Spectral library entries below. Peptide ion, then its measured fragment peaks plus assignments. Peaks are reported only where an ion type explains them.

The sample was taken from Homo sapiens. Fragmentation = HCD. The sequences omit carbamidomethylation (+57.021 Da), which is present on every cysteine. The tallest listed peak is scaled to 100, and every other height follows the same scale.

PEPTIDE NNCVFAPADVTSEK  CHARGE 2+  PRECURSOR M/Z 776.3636
102.056  5 <imm E>
120.082  18 <imm F>
129.103  15 <y1-H2O>
130.087  7 <y1-NH3>
133.044  32 <imm C(cam)>
147.114  13 <y1>
169.098  6 <int AP>
173.130  10 <int VT-CO>
201.125  10 <int VT>
212.068  24 <b2-NH3>
229.095  47 <b2>
232.113  18 <int CV-CO>
260.108  25 <int CV>
275.083  8 <int NC>
284.126  17 <int PAD>
363.189  10 <y3>
372.099  20 <b3-NH3>
374.152  5 <int NCV>
383.195  8 <int PADV>
389.126  67 <b3>
407.177  7 <int CVF>
464.238  24 <y4>
471.169  7 <b4-NH3>
484.245  5 <int PADVT>
488.196  9 <b4>
563.307  16 <y5>
678.335  8 <y6>
689.273  5 <b6-NH3>
828.415  5 <y8-H2O>
846.425  100 <y8>
917.463  43 <y9>
1064.532  77 <y10>
1163.601  19 <y11>
1323.638  6 <y12>
Match probability: 99%

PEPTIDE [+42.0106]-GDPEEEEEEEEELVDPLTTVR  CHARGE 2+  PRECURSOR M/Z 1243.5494
175.118  22 <y1>
199.107  6 <int PE-CO>
227.101  17 <int PE>
241.080  6 <int EE-H2O>
259.091  8 <int EE>
342.129  6 <int DPE>
342.203  5 <int ELV>
356.143  21 <int PEE>
375.235  11 <y3>
388.135  8 <int EEE>
441.155  12 <b4>
476.281  9 <y4>
485.186  18 <int PEEE>
517.176  7 <int EEEE>
570.200  20 <b5>
686.416  100 <y6>
699.240  24 <b6>
743.267  8 <int PEEEEE>
801.442  87 <y7>
828.279  14 <b7>
900.514  20 <y8>
957.325  13 <b8>
1013.596  17 <y9>
1086.356  10 <b9>
1142.644  11 <y10>
1215.406  7 <b10>
1271.662  11 <y11>
1272.676  11 <y11 M+1>
1400.721  11 <y12>
1529.756  9 <y13>
1530.770  12 <y13 M+1>
1658.808  7 <y14>
1916.888  5 <y16>
Match probability: 99%